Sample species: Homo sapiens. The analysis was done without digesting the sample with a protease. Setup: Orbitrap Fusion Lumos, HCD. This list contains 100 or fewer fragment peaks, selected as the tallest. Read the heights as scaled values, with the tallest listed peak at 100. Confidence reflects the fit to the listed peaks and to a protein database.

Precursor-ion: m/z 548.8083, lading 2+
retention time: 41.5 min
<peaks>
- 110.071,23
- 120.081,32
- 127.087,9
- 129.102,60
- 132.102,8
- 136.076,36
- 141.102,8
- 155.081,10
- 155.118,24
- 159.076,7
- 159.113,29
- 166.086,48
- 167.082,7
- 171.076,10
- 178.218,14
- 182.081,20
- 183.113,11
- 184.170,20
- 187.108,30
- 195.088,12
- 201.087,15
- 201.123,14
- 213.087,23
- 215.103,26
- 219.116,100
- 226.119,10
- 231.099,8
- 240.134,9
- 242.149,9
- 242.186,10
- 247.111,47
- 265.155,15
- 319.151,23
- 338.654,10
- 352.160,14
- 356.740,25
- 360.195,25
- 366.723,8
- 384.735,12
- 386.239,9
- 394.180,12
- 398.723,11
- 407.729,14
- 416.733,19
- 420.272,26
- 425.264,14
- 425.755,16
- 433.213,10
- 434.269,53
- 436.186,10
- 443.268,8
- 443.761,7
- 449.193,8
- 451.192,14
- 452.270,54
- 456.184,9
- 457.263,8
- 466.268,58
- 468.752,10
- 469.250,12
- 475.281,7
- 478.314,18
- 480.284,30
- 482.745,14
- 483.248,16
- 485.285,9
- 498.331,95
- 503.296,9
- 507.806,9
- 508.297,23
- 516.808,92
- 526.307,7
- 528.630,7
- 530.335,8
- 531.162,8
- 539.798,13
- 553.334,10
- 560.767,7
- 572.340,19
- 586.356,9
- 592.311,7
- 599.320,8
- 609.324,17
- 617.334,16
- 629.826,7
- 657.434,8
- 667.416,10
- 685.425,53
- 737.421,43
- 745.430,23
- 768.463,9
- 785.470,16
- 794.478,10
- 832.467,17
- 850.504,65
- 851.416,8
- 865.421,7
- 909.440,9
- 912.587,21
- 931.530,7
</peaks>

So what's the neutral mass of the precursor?
1095.602 Da; that is (m/z − 1.00728) times 2.

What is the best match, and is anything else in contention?
M(+15.99)VIKEKSVF - 0.99

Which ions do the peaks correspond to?
120.081  Imm-F
166.086  y1
183.113  b2-64
219.116  a2
247.111  b2
265.155  y2
360.195  b3
386.239  KEK internal
407.729  b7-18^2+
416.733  b7^2+
425.755  y7^2+
457.263  b8-18^2+
466.268  b8^2+
480.284  y4
516.808  precursor-64^2+
539.798  precursor-18^2+
553.334  b5-64
599.320  b5-18
609.324  y5
617.334  b5
737.421  y6
745.430  b6
768.463  b7-64
832.467  b7
850.504  y7
931.530  b8